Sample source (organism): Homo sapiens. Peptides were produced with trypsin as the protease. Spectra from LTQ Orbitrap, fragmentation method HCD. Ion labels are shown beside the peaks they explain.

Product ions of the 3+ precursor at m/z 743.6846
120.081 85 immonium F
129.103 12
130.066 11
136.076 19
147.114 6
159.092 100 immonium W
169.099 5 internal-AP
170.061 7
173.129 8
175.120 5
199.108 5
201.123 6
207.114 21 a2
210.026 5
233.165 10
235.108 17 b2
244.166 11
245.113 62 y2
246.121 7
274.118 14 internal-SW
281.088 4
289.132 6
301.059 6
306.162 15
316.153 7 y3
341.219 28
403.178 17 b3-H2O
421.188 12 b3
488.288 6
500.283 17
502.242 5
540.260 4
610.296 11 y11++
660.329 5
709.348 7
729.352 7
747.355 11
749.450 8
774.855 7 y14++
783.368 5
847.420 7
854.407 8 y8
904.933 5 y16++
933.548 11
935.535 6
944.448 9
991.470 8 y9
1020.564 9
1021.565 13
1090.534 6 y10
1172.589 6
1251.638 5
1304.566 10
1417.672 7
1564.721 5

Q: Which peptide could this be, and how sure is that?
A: FSWFIDDVEVHTAQTHAPE
ID confidence: confident

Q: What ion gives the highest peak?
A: m/z 159.092 corresponds to immonium W, i.e. the immonium ion of tryptophan.

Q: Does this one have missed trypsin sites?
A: The peptide contains none.

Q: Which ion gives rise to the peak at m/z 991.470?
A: The signal at m/z 991.470 corresponds to y9, namely the last 9 residues (HTAQTHAPE), charge 1+.